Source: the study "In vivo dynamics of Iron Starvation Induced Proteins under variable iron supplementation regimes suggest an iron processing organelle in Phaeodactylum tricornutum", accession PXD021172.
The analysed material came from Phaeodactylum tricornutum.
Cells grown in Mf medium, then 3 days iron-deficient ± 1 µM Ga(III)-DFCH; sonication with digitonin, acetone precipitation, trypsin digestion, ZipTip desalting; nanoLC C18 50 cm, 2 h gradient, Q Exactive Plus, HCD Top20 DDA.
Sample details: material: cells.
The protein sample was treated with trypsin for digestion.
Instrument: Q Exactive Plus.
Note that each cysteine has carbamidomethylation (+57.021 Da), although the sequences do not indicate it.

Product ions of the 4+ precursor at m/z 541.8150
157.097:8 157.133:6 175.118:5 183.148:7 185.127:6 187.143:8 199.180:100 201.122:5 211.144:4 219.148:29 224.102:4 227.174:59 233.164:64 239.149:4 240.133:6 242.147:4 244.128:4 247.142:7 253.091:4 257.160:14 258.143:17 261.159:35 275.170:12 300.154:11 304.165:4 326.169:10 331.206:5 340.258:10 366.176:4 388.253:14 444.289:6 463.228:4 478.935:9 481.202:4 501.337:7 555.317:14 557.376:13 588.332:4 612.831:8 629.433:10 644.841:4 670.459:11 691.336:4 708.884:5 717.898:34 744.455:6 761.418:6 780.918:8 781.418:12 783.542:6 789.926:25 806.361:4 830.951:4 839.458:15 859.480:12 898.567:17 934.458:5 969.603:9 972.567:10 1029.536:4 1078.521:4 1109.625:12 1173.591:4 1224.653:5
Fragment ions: y2 275.170, y3 388.253, y4 501.337, y5 629.433, y6 744.455, y7 859.480, y8 972.567, y9 1109.625, y9++ 555.317, y10 1224.653, y10++ 612.831, y12++ 717.898, y12+++ 478.935, y13++ 761.418, y14++ 789.926, y15++ 839.458, b2 227.174, b3 340.258, y2-H2O 257.160, y2-NH3 258.143, y14-H2O++ 780.918, y14-NH3++ 781.418, y15-NH3++ 830.951, a2 199.180, internal VG 157.097, internal PL-CO 183.148, internal PL 211.144, internal FV-CO 219.148, internal LF-CO 233.164, internal LQ 242.147, internal DK 244.128, internal FV 247.142, internal DH 253.091, internal LF 261.159, internal FVG 304.165, internal PLD 326.169, internal LDH 366.176, internal PLDH 463.228, internal DHLD 481.202, internal PLDHLD 691.336
Call: IILFVGSPLDHLDDKLLQK (almost certain)
Modifications: none
Elemental formula: C101H166N24O28
Monoisotopic mass: 2163.2303 Da
Mass error: +0.3 ppm
Matched intensity: 80%
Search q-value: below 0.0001
Species: Phaeodactylum tricornutum
Precursor neutral mass: 2163.231 Da
Residues whose order the peaks leave open: P8-L9, Q18-K19
Further peaks fit a co-eluting peptide: IADLLLLGVR/2 at m/z 541.85, with y1 175.118, b2 185.127, b3 300.154, y3 331.206, y4 444.289, y5 557.376, y6 670.459, y7 783.542, y8 898.567, y9 969.603